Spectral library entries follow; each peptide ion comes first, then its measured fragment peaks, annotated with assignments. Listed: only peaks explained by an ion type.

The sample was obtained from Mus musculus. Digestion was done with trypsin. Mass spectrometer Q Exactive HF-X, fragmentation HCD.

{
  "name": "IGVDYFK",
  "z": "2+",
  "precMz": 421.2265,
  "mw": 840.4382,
  "masses": [72.082, 84.081, 86.097, 120.081, 129.102, 136.076, 147.113, 171.113, 272.124, 294.181, 378.165, 457.242, 554.261, 572.273, 671.338, 728.362],
  "heights": [14, 9, 100, 15, 16, 9, 10, 7, 6, 17, 2, 5, 2, 5, 3, 18],
  "ion": ["V immonium", "K-NH3 immonium", "L/I immonium", "F immonium", "y1-H2O", "Y immonium", "y1", "b2", "internal-GVD", "y2", "internal-VDY", "y3", "y4-H2O", "y4", "y5", "y6"]
}
Match confidence: confident

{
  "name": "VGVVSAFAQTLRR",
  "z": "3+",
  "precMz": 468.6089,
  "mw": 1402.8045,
  "masses": [120.081, 129.102, 157.097, 175.119, 187.144, 215.139, 256.165, 306.144, 446.263, 481.781, 525.296, 574.830, 624.365, 652.875, 727.423, 874.490, 891.517, 945.522, 1032.559, 1049.583, 1148.656],
  "heights": [72, 52, 31, 42, 73, 18, 23, 6, 9, 14, 80, 84, 24, 100, 11, 5, 2, 3, 7, 3, 2],
  "ion": ["F immonium", "a2", "b2", "y1", "internal-TL-CO", "internal-TL", "b3", "internal-SAF", "y7(2+)", "y8(2+)", "y9(2+)", "y10(2+)", "y11(2+)", "y12(2+)", "y6-NH3", "y7-NH3", "y7", "y8-NH3", "y9-NH3", "y9", "y10"]
}
Match confidence: confident